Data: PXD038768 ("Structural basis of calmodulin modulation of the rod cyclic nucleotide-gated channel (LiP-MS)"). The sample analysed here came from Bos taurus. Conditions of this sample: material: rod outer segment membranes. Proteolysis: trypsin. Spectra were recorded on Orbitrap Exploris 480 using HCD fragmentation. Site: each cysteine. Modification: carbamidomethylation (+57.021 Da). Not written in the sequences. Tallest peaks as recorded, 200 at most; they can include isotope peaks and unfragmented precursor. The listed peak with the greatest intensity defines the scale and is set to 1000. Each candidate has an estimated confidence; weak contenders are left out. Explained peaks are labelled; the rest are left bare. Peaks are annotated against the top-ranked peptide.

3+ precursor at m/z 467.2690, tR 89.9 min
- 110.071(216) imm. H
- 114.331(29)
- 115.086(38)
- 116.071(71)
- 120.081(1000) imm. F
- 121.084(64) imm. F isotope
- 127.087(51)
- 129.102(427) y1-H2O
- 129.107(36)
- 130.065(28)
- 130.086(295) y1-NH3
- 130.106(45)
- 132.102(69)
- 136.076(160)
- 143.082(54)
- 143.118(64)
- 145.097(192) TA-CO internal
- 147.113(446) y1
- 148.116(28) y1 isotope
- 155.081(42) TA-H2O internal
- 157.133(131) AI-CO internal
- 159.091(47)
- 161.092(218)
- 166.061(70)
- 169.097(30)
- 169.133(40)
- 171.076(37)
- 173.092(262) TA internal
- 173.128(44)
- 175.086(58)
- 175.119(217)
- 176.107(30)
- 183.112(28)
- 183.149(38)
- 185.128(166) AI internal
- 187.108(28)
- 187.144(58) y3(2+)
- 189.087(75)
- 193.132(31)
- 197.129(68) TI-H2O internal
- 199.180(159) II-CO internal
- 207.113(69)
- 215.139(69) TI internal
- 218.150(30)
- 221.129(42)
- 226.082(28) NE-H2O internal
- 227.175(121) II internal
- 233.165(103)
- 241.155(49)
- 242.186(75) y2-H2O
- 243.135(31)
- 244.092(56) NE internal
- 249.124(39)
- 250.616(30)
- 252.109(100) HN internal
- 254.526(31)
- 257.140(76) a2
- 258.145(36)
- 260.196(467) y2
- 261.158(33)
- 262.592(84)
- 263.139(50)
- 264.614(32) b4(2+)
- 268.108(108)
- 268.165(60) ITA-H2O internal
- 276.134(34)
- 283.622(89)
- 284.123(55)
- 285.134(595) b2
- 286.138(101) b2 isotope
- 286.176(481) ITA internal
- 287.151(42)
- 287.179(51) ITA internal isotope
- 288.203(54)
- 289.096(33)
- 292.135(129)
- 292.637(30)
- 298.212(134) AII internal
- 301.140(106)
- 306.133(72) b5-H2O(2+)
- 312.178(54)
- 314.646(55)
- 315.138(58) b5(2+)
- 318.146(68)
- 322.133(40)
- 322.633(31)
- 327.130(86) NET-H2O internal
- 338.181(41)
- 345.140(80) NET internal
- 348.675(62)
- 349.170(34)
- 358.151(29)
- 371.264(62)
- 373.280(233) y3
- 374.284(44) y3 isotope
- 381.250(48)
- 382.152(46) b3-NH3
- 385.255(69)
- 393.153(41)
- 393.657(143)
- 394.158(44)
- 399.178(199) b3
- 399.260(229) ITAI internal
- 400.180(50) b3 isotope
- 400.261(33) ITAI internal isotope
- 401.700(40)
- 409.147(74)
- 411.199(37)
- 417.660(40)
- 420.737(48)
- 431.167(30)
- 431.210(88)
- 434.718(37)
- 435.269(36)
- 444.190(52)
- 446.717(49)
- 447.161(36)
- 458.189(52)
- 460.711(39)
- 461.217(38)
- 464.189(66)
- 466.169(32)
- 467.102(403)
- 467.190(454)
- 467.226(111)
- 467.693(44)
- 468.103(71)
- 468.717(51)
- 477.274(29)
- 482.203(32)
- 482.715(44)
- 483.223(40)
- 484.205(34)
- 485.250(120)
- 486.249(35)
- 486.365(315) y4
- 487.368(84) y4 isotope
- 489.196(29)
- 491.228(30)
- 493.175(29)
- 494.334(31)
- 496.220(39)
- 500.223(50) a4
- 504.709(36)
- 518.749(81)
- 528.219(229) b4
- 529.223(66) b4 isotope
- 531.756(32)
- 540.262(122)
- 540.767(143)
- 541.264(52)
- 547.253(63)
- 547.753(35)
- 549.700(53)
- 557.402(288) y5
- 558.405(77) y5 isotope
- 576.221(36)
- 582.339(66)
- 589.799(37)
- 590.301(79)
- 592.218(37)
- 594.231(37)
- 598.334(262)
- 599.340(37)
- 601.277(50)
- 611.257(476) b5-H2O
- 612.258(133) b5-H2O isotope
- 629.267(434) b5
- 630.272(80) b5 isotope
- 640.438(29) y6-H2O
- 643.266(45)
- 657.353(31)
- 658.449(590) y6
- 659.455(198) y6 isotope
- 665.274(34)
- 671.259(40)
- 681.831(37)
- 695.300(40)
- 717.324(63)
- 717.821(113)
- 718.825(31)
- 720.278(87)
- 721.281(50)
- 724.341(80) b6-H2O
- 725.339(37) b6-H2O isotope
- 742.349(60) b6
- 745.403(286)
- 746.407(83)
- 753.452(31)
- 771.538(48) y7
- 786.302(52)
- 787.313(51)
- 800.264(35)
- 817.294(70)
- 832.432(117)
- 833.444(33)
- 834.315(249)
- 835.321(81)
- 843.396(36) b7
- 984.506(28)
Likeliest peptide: FHNETITAIILK (0.99)
Modified residues: none; Calculated monoisotopic mass: 1398.7871 Da; Share of listed intensity explained: 53%; Source protein: Transmembrane protein 63B (TMEM63B, A0AAA9TDC3); Protein positions: 353-364; Species: Bos taurus; Measured neutral mass: 1398.785 Da; Termini: one end was not made by the enzyme